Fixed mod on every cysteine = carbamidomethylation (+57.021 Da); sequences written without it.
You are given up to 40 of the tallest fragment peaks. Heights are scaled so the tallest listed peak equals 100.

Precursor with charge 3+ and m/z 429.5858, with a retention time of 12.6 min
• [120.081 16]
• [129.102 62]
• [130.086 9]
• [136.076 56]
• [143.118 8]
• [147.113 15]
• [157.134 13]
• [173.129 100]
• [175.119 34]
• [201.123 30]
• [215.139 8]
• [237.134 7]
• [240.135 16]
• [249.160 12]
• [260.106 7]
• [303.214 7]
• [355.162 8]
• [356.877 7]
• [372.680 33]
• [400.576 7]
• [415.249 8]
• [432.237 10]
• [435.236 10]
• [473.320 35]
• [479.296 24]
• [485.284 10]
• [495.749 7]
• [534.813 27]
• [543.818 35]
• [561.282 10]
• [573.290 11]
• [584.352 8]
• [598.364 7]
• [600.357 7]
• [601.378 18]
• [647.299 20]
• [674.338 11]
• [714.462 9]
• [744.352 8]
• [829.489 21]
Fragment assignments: 175.119 -> y(1) | 303.214 -> y(2) | 473.320 -> y(4) | 601.378 -> y(5) | 714.462 -> y(6) | 829.489 -> y(7) | 415.249 -> y(7)^2 | 479.296 -> y(8)^2 | 543.818 -> y(9)^2 | 600.357 -> y(10)^2 | 400.576 -> y(10)^3 | 201.123 -> b(2) | 573.290 -> b(5) | 584.352 -> y(5)-NH3 | 534.813 -> y(9)-H2O^2 | 173.129 -> a(2)
Suggested sequence: SLEKDIQGLKR [secure, 99%]
Modified residues: none; Formula: C55H99N17O18; Monoisotopic mass: 1285.7354 Da; Share of listed intensity explained: 51%; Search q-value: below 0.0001; Source protein: Cilia- and flagella-associated protein 57 (Cfap57, Q9D180); Precursor neutral mass: 1285.736 Da

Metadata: The sample is from Mus musculus. The sample: material: chromatoid body from testis; genotype: control (Smg6 floxed, Ngn3-Cre negative); extract: DDX4 immunoprecipitation (chromatoid body isolation). The proteins were cleaved with trypsin. Spectra from LTQ Orbitrap Elite, fragmentation method HCD.